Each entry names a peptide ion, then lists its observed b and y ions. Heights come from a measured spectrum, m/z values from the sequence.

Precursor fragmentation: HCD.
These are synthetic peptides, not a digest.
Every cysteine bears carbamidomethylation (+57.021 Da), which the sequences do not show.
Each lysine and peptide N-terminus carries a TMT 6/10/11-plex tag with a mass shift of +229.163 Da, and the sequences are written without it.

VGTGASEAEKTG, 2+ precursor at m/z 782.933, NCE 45
329.239; 999 b1 / 386.260; 699 b2 / 487.308; 470 b3 / 534.345; 779 y3 / 544.329; 490 b4 /
615.366; 539 b5 / 663.387; 340 y4 / 702.398; 330 b6 / 734.425; 410 y5 / 831.441; 699 b7 /
863.467; 150 y6 / 902.478; 300 b8 / 950.499; 140 y7 / 1031.521; 310 b9 / 1078.558; 110 y9 /
1236.627; 150 y11

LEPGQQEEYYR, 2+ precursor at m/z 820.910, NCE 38
175.119; 350 y1 / 338.182; 80 y2 / 343.254; 589 b1 / 472.297; 959 b2 / 501.246; 310 y3 /
569.350; 40 b3 / 585.265; 30 y9++ / 626.371; 120 b4 / 630.288; 200 y4 / 754.430; 210 b5 /
759.331; 70 y5 / 882.488; 80 b6 / 887.389; 50 y6 / 1011.531; 90 b7 / 1015.448; 30 y7 /
1072.469; 100 y8 / 1140.573; 170 b8 / 1169.522; 999 y9 / 1298.565; 200 y10 / 1303.637; 50 b9 /
1466.700; 90 b10

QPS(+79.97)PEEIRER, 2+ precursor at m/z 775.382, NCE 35
175.119; 190 y1 / 304.162; 20 y2 / 358.229; 999 b1 / 464.746; 30 y7++ / 573.347; 50 y4 /
702.389; 50 y5 / 928.485; 140 y7 / 1192.536; 40 y9

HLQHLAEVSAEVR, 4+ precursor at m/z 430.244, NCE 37
175.119; 270 y1 / 249.148; 10 b4+++ / 274.187; 500 y2 / 286.843; 10 b5+++ / 304.690; 90 b3++ /
310.522; 10 b6+++ / 353.536; 20 b7+++ / 367.229; 150 b1 / 373.219; 999 b4++ / 403.230; 290 y3 /
429.761; 420 b5++ / 465.280; 350 b6++ / 474.267; 320 y4 / 480.313; 180 b2 / 529.801; 240 b7++ /
561.299; 450 y5 / 608.372; 669 b3 / 660.367; 40 y6 / 745.431; 180 b4 / 789.410; 20 y7 /
858.515; 10 b5

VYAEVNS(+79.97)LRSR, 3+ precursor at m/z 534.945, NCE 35
175.119; 410 y1 / 209.630; 90 y3++ / 262.151; 180 y2 / 266.172; 500 y4++ / 329.239; 260 b1 /
492.302; 390 b2 / 563.339; 529 b3 / 692.382; 999 b4 / 791.450; 110 b5 / 905.493; 50 b6 /
911.446; 70 y7

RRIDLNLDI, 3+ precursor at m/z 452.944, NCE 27
132.102; 154 y1 / 247.129; 99 y2 / 385.745; 176 b4++ / 442.287; 11 b5++ / 499.309; 274 b6++ /
555.851; 187 b7++ / 613.364; 999 b8++

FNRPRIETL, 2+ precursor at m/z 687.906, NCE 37
132.102; 105 y1 / 233.150; 158 y2 / 377.239; 263 b1 / 442.769; 105 y7++ / 450.772; 473 b5++ /
491.282; 263 b2 / 507.314; 105 b6++ / 571.835; 999 b7++ / 622.359; 368 b8++ / 647.383; 263 b3 /
728.430; 631 y6 / 744.435; 53 b4 / 884.531; 53 y7 / 998.574; 53 y8

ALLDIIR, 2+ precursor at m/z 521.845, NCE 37
175.119; 500 y1 / 288.203; 30 y2 / 301.207; 130 b1 / 401.287; 599 y3 / 414.291; 140 b2 /
516.314; 30 y4 / 527.375; 80 b3 / 629.398; 40 y5 / 642.402; 999 b4 / 742.482; 80 y6 /
755.486; 330 b5 / 868.570; 100 b6

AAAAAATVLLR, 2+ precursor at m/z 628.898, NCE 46
175.119; 999 y1 / 288.203; 120 y2 / 301.207; 500 b1 / 372.244; 410 b2 / 401.287; 90 y3 /
443.282; 460 b3 / 500.355; 70 y4 / 514.319; 759 b4 / 585.356; 869 b5 / 601.403; 40 y5 /
656.393; 639 b6 / 672.440; 50 y6 / 743.477; 60 y7 / 757.441; 390 b7 / 814.515; 70 y8 /
856.509; 30 b8 / 885.552; 70 y9 / 956.589; 90 y10 / 969.593; 10 b9

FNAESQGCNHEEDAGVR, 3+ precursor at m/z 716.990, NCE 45
175.119; 809 y1 / 274.187; 30 y2 / 331.209; 120 y3 / 377.239; 360 b1 / 402.246; 999 y4 /
456.712; 30 y8++ / 491.282; 729 b2 / 517.273; 160 y5 / 562.319; 569 b3 / 646.315; 210 y6 /
691.361; 669 b4 / 775.358; 290 y7 / 778.393; 250 b5 / 906.452; 100 b6 / 912.417; 100 y8 /
963.473; 100 b7 / 1123.504; 20 b8 / 1237.547; 50 b9